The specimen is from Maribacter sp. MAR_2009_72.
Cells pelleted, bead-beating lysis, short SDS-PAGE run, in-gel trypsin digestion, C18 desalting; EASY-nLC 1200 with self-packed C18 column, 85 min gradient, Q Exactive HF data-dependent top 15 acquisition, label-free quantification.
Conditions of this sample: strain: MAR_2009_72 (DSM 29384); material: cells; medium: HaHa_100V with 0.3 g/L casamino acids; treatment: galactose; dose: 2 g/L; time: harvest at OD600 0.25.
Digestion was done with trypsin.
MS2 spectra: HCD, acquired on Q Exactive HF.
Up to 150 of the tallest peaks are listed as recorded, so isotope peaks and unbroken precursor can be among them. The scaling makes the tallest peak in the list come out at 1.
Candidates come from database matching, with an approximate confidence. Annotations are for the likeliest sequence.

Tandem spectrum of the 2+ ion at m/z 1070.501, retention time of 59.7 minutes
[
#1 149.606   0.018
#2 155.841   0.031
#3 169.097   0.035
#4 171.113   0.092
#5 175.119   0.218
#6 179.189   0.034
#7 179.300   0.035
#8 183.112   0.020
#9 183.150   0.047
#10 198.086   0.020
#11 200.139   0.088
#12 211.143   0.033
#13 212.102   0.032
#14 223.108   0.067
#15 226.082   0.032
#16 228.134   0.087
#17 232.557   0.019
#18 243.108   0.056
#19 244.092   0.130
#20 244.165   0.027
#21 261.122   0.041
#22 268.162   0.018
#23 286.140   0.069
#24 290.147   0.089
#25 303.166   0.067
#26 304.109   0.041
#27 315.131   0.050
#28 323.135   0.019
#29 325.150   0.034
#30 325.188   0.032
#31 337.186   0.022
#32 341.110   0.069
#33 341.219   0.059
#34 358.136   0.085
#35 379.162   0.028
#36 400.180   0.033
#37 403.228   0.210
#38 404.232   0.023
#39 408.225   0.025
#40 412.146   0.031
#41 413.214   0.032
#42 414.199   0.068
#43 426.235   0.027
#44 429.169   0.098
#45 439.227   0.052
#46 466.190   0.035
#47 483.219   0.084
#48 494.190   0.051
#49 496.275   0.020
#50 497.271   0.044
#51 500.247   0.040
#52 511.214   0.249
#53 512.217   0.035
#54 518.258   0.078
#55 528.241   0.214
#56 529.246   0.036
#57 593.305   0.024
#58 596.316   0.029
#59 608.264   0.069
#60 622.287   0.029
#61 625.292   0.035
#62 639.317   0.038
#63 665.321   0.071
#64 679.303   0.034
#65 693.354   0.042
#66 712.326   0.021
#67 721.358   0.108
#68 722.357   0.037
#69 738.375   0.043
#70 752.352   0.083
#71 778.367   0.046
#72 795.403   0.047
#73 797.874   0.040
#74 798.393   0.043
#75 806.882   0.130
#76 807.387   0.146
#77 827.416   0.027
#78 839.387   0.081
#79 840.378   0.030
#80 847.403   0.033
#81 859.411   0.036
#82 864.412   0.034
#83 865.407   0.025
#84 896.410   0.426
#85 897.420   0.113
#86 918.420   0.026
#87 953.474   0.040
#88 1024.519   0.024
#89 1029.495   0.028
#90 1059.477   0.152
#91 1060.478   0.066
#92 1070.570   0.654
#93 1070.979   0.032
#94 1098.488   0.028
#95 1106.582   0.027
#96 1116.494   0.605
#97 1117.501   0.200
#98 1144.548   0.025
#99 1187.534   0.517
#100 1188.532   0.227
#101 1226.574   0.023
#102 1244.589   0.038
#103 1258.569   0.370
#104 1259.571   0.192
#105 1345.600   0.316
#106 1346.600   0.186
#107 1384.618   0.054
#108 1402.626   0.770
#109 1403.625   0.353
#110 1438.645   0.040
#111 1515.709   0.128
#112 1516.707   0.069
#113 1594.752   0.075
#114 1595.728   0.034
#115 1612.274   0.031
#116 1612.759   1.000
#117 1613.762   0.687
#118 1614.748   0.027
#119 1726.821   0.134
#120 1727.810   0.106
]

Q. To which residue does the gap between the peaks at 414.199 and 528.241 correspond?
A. Observed difference: 114.042. Matching residue: asparagine (N). Residue mass: 114.043.

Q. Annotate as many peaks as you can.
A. 175.119 y1; 290.147 y2; 403.228 y3; 518.258 y4; 665.321 y5; 752.352 y6; 839.387 y7; 896.410 y8; 1059.477 y9; 1116.494 y10; 1187.534 y11; 1258.569 y12; 1345.600 y13; 1402.626 y14; 1515.709 y15; 1612.759 y16; 806.882 y16++; 1726.821 y17; 171.113 b2; 286.140 b3; 414.199 b4; 528.241 b5; 625.292 b6; 738.375 b7; 795.403 b8; 953.474 b10; 1024.519 b11; 1244.589 b13; 500.247 y4-H2O; 1098.488 y10-H2O; 1384.618 y14-H2O; 1594.752 y16-H2O; 1595.728 y16-NH3; 797.874 y16-H2O++; 511.214 b5-NH3; 608.264 b6-NH3; 721.358 b7-NH3; 778.367 b8-NH3; 864.412 b9-H2O; 1226.574 b13-H2O; 183.150 internal PL-CO; 211.143 internal PL; 212.102 internal NP; 243.108 internal QN; 244.092 internal DQ; 315.131 internal ADQ; 325.188 internal NPL; 358.136 internal DQN; 379.162 internal GSSF; 426.235 internal PLGSA; 497.271 internal PLGSAA; 404.232 y3 13C; 512.217 b5-NH3 13C; 529.246 b5 13C; 722.357 b7-NH3 13C; 807.387 y16++ 13C; 865.407 b9-H2O 13C; 897.420 y8 13C; 1060.478 y9 13C; 1117.501 y10 13C; 1188.532 y11 13C; 1259.571 y12 13C; 1346.600 y13 13C; 1403.625 y14 13C; 1516.707 y15 13C; 1613.762 y16 13C; 1727.810 y17 13C

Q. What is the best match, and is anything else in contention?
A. VADQNPLGSAAGYGSSFDIDR
Match probability: 0.99

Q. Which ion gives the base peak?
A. m/z 1612.759 represents y16, namely the last 16 residues (PLGSAAGYGSSFDIDR), charge 1+.

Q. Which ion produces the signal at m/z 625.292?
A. m/z 625.292 is assigned as b6, that is, the first 6 residues (VADQNP), charge 1+.

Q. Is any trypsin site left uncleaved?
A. Missed sites: 0.

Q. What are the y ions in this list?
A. y1, y2, y3, y4, y5, y6, y7, y8, y9, y10, y11, y12, y13, y14, y15, y16 and y17.